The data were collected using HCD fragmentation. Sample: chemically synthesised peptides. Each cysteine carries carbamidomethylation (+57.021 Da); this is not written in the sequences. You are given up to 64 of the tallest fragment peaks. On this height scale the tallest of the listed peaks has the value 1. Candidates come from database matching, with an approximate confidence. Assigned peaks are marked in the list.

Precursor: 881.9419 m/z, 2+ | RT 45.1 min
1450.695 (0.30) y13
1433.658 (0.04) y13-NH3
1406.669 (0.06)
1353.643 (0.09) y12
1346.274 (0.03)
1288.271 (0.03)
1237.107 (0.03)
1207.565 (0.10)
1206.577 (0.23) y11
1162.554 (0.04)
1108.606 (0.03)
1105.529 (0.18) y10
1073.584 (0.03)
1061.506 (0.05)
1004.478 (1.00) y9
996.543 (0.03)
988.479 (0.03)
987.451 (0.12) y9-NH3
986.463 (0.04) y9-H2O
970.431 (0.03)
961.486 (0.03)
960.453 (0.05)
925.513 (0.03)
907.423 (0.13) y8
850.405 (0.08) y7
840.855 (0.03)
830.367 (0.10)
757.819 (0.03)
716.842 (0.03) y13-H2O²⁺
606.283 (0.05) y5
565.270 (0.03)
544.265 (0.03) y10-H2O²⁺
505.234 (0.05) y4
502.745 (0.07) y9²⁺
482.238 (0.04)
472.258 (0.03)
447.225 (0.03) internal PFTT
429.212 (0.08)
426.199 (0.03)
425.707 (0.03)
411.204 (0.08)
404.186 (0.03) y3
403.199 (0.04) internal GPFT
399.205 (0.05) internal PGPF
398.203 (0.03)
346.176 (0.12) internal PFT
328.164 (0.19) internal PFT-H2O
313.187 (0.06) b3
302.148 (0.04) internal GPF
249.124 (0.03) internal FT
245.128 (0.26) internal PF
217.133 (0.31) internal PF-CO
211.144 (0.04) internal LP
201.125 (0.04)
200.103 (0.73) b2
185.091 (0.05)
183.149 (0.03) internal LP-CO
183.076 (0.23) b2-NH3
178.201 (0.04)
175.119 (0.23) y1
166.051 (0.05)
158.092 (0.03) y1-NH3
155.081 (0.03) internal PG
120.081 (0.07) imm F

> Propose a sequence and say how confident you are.
AQLPFTTPGPFTTNDR - 99%

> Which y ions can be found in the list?
y1, y3, y4, y5, y7, y8, y9, y10, y11, y12 and y13.

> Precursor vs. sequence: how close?
By calculation the m/z is 881.9416, which means an error of +0.4 ppm.

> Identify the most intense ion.
Assignment for m/z 1004.478: y9, i.e. the last 9 residues (PGPFTTNDR), charge 1+.